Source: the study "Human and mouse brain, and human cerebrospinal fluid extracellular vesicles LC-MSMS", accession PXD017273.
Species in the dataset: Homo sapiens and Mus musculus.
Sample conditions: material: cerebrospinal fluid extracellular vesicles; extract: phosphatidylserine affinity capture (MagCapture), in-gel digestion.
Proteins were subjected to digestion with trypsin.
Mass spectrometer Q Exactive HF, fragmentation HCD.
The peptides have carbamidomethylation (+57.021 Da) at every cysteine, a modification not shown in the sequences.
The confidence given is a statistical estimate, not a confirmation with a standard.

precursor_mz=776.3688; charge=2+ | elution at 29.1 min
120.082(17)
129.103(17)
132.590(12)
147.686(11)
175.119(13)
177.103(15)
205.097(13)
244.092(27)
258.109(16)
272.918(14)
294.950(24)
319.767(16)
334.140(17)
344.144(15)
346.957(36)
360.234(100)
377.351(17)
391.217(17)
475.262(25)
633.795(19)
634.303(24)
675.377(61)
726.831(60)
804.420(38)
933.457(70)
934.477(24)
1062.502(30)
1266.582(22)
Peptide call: VGEGFEEETVDGRK [0.99]
Modified residues: none | Elemental formula: C65H102N18O26 | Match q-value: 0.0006 | Stretches of unproven order: G2-E3, G4-F5, T9-V10, G12-K14
Fragment assignments: [(120.082, "imm. F"), (129.103, "a2"), (177.103, "internal-GF-CO"), (205.097, "internal-GF"), (244.092, "internal-GEG"), (334.140, "internal-EGF"), (360.234, "y3"), (475.262, "y4"), (633.795, "y11(2+)"), (634.303, "y11(2+)+i"), (675.377, "y6"), (726.831, "y13(2+)"), (804.420, "y7"), (933.457, "y8"), (1062.502, "y9"), (1266.582, "y11")]